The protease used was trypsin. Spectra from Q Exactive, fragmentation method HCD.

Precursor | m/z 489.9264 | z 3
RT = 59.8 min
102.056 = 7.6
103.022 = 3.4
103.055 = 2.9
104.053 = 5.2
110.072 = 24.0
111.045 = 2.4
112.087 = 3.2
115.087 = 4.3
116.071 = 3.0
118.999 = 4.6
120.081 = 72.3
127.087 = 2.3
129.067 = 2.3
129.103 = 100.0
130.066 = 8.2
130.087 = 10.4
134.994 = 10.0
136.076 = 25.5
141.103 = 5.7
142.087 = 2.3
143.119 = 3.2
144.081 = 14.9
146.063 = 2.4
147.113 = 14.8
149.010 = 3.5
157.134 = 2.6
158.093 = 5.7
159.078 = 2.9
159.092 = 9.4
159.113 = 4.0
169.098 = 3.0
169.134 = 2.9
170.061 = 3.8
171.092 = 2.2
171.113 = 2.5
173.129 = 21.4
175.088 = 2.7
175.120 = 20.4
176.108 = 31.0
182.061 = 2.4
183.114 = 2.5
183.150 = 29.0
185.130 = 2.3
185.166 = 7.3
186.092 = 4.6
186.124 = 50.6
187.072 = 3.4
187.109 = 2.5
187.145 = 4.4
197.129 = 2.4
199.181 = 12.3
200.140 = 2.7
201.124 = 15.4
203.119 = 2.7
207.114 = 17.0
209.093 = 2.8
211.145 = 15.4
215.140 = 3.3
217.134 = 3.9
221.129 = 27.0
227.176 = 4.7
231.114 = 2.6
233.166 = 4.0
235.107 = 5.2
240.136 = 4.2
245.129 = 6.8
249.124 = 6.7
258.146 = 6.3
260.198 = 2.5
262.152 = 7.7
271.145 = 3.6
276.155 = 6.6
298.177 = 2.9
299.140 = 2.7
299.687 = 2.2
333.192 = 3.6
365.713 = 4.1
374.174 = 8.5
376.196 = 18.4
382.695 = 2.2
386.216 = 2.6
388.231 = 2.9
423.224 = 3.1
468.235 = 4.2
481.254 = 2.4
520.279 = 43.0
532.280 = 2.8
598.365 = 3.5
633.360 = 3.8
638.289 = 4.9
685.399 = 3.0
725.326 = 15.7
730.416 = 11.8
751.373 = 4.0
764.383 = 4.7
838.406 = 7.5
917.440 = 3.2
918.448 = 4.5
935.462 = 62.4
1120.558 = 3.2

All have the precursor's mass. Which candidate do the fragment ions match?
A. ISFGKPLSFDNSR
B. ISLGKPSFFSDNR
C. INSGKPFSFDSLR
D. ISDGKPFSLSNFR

Option: A; peptide: ISFGKPLSFDNSR.

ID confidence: 0.98
Interpreted peaks: y1 = 175.12, y2 = 262.15, y3 = 376.20, y5 = 638.29, y6 = 725.33, y7 = 838.41, y8 = 935.46, y8++ = 468.24, y9++ = 532.28, y11+++ = 423.22, b2 = 201.12, y1-NH3 = 158.09, y2-NH3 = 245.13, b2-H2O = 183.11, a2 = 173.13, internal-PLS = 298.18, internal-FGK = 333.19, imm. R-NH3 = 112.09, imm. F = 120.08